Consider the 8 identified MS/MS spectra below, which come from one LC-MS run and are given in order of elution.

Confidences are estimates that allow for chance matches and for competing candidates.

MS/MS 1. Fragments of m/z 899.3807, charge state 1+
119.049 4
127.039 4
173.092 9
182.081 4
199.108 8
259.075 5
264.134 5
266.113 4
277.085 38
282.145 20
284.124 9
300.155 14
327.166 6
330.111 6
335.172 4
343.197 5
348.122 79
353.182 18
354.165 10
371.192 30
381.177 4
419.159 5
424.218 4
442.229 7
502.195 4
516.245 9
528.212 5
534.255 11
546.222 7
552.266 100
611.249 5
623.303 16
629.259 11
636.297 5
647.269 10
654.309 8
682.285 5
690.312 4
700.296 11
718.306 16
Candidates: {"M[Oxidation]EAPTTAY": "very high"}
Protein match: Hematopoietic lineage cell-specific protein (HCLS1, P14317)
Observed mass: 898.373 Da
Peak labels:
119.049 4 ?
127.039 4 ?
173.092 9 internal TA
182.081 4 y1
199.108 8 internal PT
259.075 5 ?
264.134 5 ?
266.113 4 ?
277.085 38 b2
282.145 20 internal PTT-H2O
284.124 9 b3-CH4SO
300.155 14 internal PTT
327.166 6 ?
330.111 6 ?
335.172 4 ?
343.197 5 ?
348.122 79 b3
353.182 18 ?
354.165 10 y3
371.192 30 internal APTT
381.177 4 b4-CH4SO
419.159 5 ?
424.218 4 ?
442.229 7 ?
502.195 4 ?
516.245 9 ?
528.212 5 b5-H2O
534.255 11 y5-H2O
546.222 7 b5
552.266 100 y5
611.249 5 ?
623.303 16 y6
629.259 11 b6-H2O
636.297 5 ?
647.269 10 b6
654.309 8 b7-CH4SO
682.285 5 ?
690.312 4 a7
700.296 11 b7-H2O
718.306 16 b7

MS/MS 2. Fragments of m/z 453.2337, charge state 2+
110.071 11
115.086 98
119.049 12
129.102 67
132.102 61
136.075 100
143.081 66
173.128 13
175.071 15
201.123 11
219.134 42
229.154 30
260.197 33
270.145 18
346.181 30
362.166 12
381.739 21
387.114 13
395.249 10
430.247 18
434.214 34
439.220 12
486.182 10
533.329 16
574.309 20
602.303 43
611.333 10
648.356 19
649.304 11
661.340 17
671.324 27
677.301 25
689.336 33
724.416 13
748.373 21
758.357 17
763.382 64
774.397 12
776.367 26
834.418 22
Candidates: {"AADDSSVKL": "very high"}
Protein match: Pre-mRNA-processing factor 19 (PRPF19, Q9UMS4)
Observed mass: 904.453 Da
Peak labels:
110.071 11 ?
115.086 98 a2
119.049 12 ?
129.102 67 ?
132.102 61 y1
136.075 100 ?
143.081 66 b2
173.128 13 ?
175.071 15 ?
201.123 11 ?
219.134 42 ?
229.154 30 ?
260.197 33 y2
270.145 18 ?
346.181 30 ?
362.166 12 ?
381.739 21 ?
387.114 13 ?
395.249 10 ?
430.247 18 ?
434.214 34 ?
439.220 12 ?
486.182 10 ?
533.329 16 y5
574.309 20 ?
602.303 43 ?
611.333 10 ?
648.356 19 y6
649.304 11 ?
661.340 17 ?
671.324 27 ?
677.301 25 ?
689.336 33 ?
724.416 13 ?
748.373 21 ?
758.357 17 ?
763.382 64 y7
774.397 12 ?
776.367 26 ?
834.418 22 y8

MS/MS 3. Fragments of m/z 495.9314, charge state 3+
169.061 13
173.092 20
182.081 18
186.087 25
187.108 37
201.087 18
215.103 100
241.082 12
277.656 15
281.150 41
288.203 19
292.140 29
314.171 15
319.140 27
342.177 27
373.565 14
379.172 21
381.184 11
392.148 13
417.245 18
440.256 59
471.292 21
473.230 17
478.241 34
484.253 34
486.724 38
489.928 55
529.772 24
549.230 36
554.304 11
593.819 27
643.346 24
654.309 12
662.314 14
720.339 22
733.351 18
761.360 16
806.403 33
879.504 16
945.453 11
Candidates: {"EAVKLYNNHEIR": "very high"}
Protein match: Heterogeneous nuclear ribonucleoprotein Q (SYNCRIP, O60506)
Observed mass: 1484.772 Da
Peak labels:
169.061 13 ?
173.092 20 a2
182.081 18 ?
186.087 25 ?
187.108 37 ?
201.087 18 b2
215.103 100 ?
241.082 12 ?
277.656 15 y4²⁺
281.150 41 ?
288.203 19 y2
292.140 29 ?
314.171 15 ?
319.140 27 ?
342.177 27 ?
373.565 14 ?
379.172 21 ?
381.184 11 ?
392.148 13 ?
417.245 18 y3
440.256 59 ?
471.292 21 ?
473.230 17 y7²⁺
478.241 34 ?
484.253 34 ?
486.724 38 ?
489.928 55 p-H2O³⁺
529.772 24 y8²⁺
549.230 36 ?
554.304 11 y4
593.819 27 y9²⁺
643.346 24 ?
654.309 12 ?
662.314 14 ?
720.339 22 ?
733.351 18 ?
761.360 16 ?
806.403 33 ?
879.504 16 ?
945.453 11 y7

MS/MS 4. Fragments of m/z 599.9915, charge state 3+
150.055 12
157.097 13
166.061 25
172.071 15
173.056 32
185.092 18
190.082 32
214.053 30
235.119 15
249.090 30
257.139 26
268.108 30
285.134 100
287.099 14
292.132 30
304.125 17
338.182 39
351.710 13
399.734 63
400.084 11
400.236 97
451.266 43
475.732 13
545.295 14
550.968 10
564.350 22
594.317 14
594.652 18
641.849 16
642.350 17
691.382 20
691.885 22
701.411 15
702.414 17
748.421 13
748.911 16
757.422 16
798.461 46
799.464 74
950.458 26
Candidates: {"FHGTVKAENGKLVINGN": "high"}
Protein match: Glyceraldehyde-3-phosphate dehydrogenase (GAPDH, P04406)
Observed mass: 1796.953 Da
Peak labels:
150.055 12 ?
157.097 13 ?
166.061 25 ?
172.071 15 y2-H2O
173.056 32 y2-NH3
185.092 18 ?
190.082 32 y2
214.053 30 ?
235.119 15 ?
249.090 30 ?
257.139 26 a2
268.108 30 ?
285.134 100 b2
287.099 14 y3-NH3
292.132 30 ?
304.125 17 y3
338.182 39 ?
351.710 13 ?
399.734 63 ?
400.084 11 ?
400.236 97 ?
451.266 43 ?
475.732 13 ?
545.295 14 ?
550.968 10 y16³⁺
564.350 22 ?
594.317 14 p-NH3³⁺
594.652 18 p-NH3³⁺+i
641.849 16 b12²⁺
642.350 17 b12²⁺+i
691.382 20 b13²⁺
691.885 22 b13²⁺+i
701.411 15 ?
702.414 17 ?
748.421 13 y15-H2O²⁺
748.911 16 y15-NH3²⁺
757.422 16 y15²⁺
798.461 46 ?
799.464 74 ?
950.458 26 ?

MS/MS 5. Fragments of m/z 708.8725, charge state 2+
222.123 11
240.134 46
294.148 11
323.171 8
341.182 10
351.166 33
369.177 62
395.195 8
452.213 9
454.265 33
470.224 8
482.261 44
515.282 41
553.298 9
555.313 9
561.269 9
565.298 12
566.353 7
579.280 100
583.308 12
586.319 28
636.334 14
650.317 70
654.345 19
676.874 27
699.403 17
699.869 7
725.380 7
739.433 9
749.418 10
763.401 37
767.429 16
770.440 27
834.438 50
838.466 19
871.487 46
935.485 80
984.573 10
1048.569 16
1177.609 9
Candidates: {"[Gln->pyro-Glu]-QKEITALAPSTM[Oxidation]K": "very high"}
Observed mass: 1415.730 Da
Peak labels:
222.123 11 b2-H2O
240.134 46 b2
294.148 11 y2
323.171 8 ?
341.182 10 a3
351.166 33 b3-H2O
369.177 62 b3
395.195 8 y3
452.213 9 ?
454.265 33 a4
470.224 8 ?
482.261 44 b4
515.282 41 y5-CH4SO
553.298 9 b11-H2O²⁺
555.313 9 a5
561.269 9 y5-H2O
565.298 12 b5-H2O
566.353 7 ?
579.280 100 y5
583.308 12 b5
586.319 28 y6-CH4SO
636.334 14 b6-H2O
650.317 70 y6
654.345 19 b6
676.874 27 p-CH4SO²⁺
699.403 17 y7-CH4SO
699.869 7 p-H2O²⁺
725.380 7 ?
739.433 9 a7
749.418 10 b7-H2O
763.401 37 y7
767.429 16 b7
770.440 27 y8-CH4SO
834.438 50 y8
838.466 19 b8
871.487 46 y9-CH4SO
935.485 80 y9
984.573 10 y10-CH4SO
1048.569 16 y10
1177.609 9 y11

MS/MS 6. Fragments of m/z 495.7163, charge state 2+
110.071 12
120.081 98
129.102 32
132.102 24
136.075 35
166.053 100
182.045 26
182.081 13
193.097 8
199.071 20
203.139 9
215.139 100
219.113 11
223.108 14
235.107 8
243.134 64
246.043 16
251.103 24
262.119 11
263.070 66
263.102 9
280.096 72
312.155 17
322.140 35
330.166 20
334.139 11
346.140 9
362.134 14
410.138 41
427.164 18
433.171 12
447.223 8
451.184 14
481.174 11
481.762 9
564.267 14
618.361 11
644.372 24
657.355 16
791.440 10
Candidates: {"LESYAFNM[Oxidation]": "high"}
Observed mass: 989.418 Da
Peak labels:
110.071 12 ?
120.081 98 imm. F
129.102 32 ?
132.102 24 ?
136.075 35 imm. Y
166.053 100 y1
182.045 26 ?
182.081 13 ?
193.097 8 ?
199.071 20 ?
203.139 9 ?
215.139 100 a2
219.113 11 internal AF
223.108 14 internal SY-CO
235.107 8 internal YA
243.134 64 b2
246.043 16 ?
251.103 24 internal SY
262.119 11 internal FN
263.070 66 y2-NH3
263.102 9 ?
280.096 72 y2
312.155 17 b3-H2O
322.140 35 internal SYA
330.166 20 b3
334.139 11 ?
346.140 9 ?
362.134 14 ?
410.138 41 y3-NH3
427.164 18 y3
433.171 12 ?
447.223 8 ?
451.184 14 internal ESYA
481.174 11 y4-NH3
481.762 9 ?
564.267 14 b5
618.361 11 ?
644.372 24 ?
657.355 16 ?
791.440 10 ?

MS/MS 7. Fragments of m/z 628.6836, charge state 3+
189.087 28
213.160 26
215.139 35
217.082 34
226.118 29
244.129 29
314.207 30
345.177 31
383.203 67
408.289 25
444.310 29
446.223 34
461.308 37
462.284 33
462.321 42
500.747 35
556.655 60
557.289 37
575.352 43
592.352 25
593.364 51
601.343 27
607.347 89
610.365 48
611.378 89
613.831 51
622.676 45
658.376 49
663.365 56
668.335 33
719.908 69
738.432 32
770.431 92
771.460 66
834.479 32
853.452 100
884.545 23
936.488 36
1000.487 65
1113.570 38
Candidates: {"TDKTLVLLM[Oxidation]GKEGVHGGL": "high"}
Protein match: Profilin-1 (PFN1, P07737)
Observed mass: 1883.029 Da
Peak labels:
189.087 28 a2
213.160 26 internal LV
215.139 35 internal TL
217.082 34 b2
226.118 29 ?
244.129 29 internal DK
314.207 30 internal TLV
345.177 31 b3
383.203 67 y4
408.289 25 ?
444.310 29 ?
446.223 34 b4
461.308 37 ?
462.284 33 ?
462.321 42 ?
500.747 35 y10²⁺
556.655 60 y16³⁺
557.289 37 y11²⁺
575.352 43 ?
592.352 25 ?
593.364 51 ?
601.343 27 ?
607.347 89 p-CH4SO³⁺
610.365 48 ?
611.378 89 ?
613.831 51 y12²⁺
622.676 45 p-H2O³⁺
658.376 49 b6
663.365 56 y13²⁺
668.335 33 y7
719.908 69 y14²⁺
738.432 32 y15-CH4SO²⁺
770.431 92 y15²⁺
771.460 66 b7
834.479 32 y16²⁺
853.452 100 y9
884.545 23 b8
936.488 36 y10-CH4SO
1000.487 65 y10
1113.570 38 y11

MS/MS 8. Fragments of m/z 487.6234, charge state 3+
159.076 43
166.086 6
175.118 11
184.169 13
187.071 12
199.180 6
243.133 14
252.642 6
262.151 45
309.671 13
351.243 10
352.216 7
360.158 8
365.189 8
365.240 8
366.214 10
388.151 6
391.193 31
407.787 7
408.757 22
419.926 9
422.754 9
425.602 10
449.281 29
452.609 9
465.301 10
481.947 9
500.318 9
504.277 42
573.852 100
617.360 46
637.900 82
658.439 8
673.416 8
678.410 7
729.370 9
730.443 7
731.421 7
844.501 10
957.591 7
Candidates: {"DAKFRLILIESR": "very high"}
Protein match: Small ribosomal subunit protein uS15 (RPS13, P62277)
Observed mass: 1459.848 Da
Peak labels:
159.076 43 a2
166.086 6 ?
175.118 11 y1
184.169 13 ?
187.071 12 b2
199.180 6 ?
243.133 14 internal IE
252.642 6 y4²⁺
262.151 45 y2
309.671 13 b5²⁺
351.243 10 ?
352.216 7 ?
360.158 8 ?
365.189 8 ?
365.240 8 ?
366.214 10 b6²⁺
388.151 6 ?
391.193 31 y3
407.787 7 ?
408.757 22 ?
419.926 9 ?
422.754 9 b7²⁺
425.602 10 y10³⁺
449.281 29 y11³⁺
452.609 9 ?
465.301 10 ?
481.947 9 p-NH3³⁺
500.318 9 y8²⁺
504.277 42 y4
573.852 100 y9²⁺
617.360 46 y5
637.900 82 y10²⁺
658.439 8 ?
673.416 8 y11²⁺
678.410 7 ?
729.370 9 ?
730.443 7 y6
731.421 7 b6
844.501 10 b7
957.591 7 b8

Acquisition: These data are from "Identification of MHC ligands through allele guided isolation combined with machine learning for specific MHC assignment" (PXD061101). Sample species: Homo sapiens. The study tests how the acetonitrile concentration used to elute MHC class I ligands from C18 cartridges changes which ligands are recovered, including modified peptides and allele-specific ligands. Immunoprecipitated MHC eluates from one cell line lysate were split and eluted with 5%, 20%, 35%, 50% acetonitrile or a sequential mix. The data also support a new MHC class I ligand prediction algorithm. Sample conditions: strain: LP-1; material: cell line MHC class I immunopeptides; extract: sequential acetonitrile elution (mix). Keep in mind that nobody digested this sample with a protease before measuring it. Acquisition details: instrument Q Exactive, fragmentation HCD.